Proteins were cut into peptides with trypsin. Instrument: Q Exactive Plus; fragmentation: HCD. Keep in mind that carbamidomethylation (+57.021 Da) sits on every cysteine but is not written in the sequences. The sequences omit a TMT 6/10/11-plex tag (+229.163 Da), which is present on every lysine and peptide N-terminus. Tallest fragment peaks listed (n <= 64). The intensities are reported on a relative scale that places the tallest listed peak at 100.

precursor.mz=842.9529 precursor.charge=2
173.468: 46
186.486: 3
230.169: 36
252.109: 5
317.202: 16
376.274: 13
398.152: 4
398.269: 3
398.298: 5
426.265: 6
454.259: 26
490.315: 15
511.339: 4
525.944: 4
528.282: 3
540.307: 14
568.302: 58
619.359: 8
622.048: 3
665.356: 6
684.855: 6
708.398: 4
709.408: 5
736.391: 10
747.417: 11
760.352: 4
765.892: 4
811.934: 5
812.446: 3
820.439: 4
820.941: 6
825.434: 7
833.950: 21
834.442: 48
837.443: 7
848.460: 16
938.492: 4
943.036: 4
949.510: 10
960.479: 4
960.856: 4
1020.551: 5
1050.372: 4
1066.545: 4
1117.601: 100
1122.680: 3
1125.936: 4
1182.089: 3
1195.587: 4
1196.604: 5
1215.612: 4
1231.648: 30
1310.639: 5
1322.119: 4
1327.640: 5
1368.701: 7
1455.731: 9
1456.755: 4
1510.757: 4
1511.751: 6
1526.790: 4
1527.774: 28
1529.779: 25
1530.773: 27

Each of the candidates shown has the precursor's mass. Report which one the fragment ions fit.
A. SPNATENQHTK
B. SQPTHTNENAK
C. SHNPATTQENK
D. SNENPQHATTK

Final answer: C, SHNPATTQENK.

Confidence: firm
Ions assigned: 1117.601 (y8), 568.302 (b3), 834.442 (parent-NH3++), 230.169 (whole tag), 1231.648 (y9), 454.259 (b2), 833.950 (parent-H2O++), 317.202 (b1), 848.460 (y5), 490.315 (y2), 540.307 (a3), 376.274 (y1), 747.417 (y4), 736.391 (b5), 949.510 (y6), 619.359 (y3), 837.443 (b6), 1368.701 (y10), 426.265 (a2), 684.855 (y10++), 665.356 (b4), 1020.551 (y7), 252.109 (HN internal), 1066.545 (b8), 1195.587 (b9), 708.398 (a5), 938.492 (b7)